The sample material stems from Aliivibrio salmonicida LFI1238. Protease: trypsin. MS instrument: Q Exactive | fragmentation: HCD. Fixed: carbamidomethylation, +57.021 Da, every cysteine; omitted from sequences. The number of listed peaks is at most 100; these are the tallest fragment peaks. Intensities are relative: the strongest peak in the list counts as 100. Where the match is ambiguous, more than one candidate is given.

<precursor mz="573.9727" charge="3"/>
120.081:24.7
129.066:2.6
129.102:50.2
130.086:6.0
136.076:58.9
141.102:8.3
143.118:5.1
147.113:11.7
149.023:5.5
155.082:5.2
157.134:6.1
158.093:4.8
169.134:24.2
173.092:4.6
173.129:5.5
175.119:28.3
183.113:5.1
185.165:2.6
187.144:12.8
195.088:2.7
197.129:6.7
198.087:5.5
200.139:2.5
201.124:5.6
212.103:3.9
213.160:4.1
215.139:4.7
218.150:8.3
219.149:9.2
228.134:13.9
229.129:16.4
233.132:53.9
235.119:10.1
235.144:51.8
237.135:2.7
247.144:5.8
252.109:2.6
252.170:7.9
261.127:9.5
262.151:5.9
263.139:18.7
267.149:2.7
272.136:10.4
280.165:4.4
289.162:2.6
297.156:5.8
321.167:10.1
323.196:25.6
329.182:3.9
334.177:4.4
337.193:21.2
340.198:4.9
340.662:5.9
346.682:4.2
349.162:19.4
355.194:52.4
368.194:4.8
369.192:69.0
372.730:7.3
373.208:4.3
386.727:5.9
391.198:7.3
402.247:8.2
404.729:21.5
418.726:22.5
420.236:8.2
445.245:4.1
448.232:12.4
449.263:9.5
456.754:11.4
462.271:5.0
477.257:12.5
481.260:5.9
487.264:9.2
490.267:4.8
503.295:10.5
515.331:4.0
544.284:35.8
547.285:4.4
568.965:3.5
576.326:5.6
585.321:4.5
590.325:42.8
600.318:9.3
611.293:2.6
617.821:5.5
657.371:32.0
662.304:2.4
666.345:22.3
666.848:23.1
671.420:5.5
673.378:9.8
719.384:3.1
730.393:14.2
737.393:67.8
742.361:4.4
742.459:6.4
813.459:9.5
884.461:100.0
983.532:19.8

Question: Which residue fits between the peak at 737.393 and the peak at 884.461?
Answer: That is a gap of 147.068, so it matches phenylalanine (F) (residue mass 147.068).

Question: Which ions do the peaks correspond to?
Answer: 175.119 = y1+, 289.162 = y2+, 402.247 = y3+, 503.295 = y4+, 590.325 = y5+, 737.393 = y6+, 884.461 = y7+, 617.821 = y11++, 666.345 = y12++, 730.393 = y13++, 487.264 = y13+++, 261.127 = b2+, 600.318 = b6+, 369.192 = b7++, 418.726 = b8++, 158.093 = y1-NH3+, 272.136 = y2-NH3+, 719.384 = y6-H2O+, 197.129 = b2-CH4SO+, 673.378 = b7-CH4SO+, 233.132 = a2+, 212.103 = internal-PGG, 252.109 = internal-GGH, 329.182 = internal-TLN, 340.198 = internal-KPGG, 349.162 = internal-PGGH, 448.232 = internal-PGGHV, 120.081 = Imm-F, 666.848 = y12++ isotope

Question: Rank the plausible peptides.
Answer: M(ox)IKPGGHVFFSTLNR [confident, 99%]